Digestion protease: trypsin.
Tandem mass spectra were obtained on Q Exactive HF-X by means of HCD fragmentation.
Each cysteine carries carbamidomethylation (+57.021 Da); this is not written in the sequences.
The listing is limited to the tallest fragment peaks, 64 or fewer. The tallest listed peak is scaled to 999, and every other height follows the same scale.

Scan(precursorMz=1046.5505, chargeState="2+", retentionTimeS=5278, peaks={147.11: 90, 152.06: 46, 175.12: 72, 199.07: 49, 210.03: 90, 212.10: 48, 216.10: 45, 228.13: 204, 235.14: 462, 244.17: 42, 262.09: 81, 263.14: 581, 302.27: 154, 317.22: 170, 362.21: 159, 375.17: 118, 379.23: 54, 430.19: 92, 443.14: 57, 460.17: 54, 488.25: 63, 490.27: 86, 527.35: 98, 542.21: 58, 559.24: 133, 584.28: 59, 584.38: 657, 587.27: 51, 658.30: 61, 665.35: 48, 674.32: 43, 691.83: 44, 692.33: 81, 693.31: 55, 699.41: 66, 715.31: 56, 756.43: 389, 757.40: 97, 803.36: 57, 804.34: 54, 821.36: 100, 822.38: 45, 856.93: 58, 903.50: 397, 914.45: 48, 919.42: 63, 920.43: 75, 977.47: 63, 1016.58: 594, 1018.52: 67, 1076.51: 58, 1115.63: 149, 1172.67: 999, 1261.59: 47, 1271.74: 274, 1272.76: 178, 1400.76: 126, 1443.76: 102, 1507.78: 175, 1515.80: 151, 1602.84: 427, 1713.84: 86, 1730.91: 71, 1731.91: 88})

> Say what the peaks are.
- 147.11: y1
- 317.22: y3
- 527.35: y5
- 584.38: y6
- 699.41: y7
- 756.43: y8
- 903.50: y9
- 1016.58: y10
- 1115.63: y11
- 1172.67: y12
- 1271.74: y13
- 1400.76: y14
- 1515.80: y15
- 1602.84: y16
- 1730.91: y17
- 263.14: b2
- 362.21: b3
- 490.27: b4
- 692.33: b6
- 821.36: b7
- 920.43: b8
- 977.47: b9
- 1076.51: b10
- 856.93: y17-H2O^2
- 674.32: b6-H2O
- 803.36: b7-H2O
- 804.34: b7-NH3
- 235.14: a2
- 216.10: internal QS
- 228.13: internal VQ
- 430.19: internal VQSD
- 460.17: internal QSDE
- 1731.91: y17 iso1

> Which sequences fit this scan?
YVVQSDEVGVLFGDGPIGIK (0.99)

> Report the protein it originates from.
peptidylprolyl isomerase (Esi_0076_0106, D8LST8), residues 170 to 189.

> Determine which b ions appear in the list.
b2, b3, b4, b6, b7, b8, b9 and b10.

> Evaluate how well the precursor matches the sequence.
Calc. m/z 1046.5517, error -1.1 ppm.

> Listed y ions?
y1, y3, y5, y6, y7, y8, y9, y10, y11, y12, y13, y14, y15, y16 and y17.